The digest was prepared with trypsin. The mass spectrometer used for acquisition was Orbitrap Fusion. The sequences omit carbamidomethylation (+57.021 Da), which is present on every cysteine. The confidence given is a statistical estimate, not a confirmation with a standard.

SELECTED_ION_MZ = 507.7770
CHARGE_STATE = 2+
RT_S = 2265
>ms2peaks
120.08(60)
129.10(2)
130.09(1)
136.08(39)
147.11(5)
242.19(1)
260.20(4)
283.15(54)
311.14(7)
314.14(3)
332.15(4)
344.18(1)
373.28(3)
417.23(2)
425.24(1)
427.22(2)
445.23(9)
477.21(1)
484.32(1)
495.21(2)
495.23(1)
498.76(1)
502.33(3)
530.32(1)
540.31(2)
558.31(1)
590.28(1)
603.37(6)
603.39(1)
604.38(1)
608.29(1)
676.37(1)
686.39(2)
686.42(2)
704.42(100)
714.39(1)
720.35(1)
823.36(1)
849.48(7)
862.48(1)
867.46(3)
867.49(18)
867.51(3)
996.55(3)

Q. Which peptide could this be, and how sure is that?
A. FYTTEILK (confidence 0.99)

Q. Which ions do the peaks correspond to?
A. 147.11 is y1 | 260.20 is y2 | 373.28 is y3 | 502.33 is y4 | 603.37 is y5 | 704.42 is y6 | 867.49 is y7 | 311.14 is b2 | 129.10 is y1-H2O | 130.09 is y1-NH3 | 242.19 is y2-H2O | 484.32 is y4-H2O | 686.42 is y6-H2O | 849.48 is y7-H2O | 425.24 is y7-H2O++ | 495.23 is b4-H2O | 283.15 is a2 | 314.14 is internal-TTE-H2O | 332.15 is internal-TTE | 344.18 is internal-TEI | 445.23 is internal-TTEI | 495.21 is internal-YTTE | 120.08 is Imm-F | 136.08 is Imm-Y

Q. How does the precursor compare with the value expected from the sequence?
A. The deviation from the calculated m/z of 507.7790 is -3.8 ppm.

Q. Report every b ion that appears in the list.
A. b2.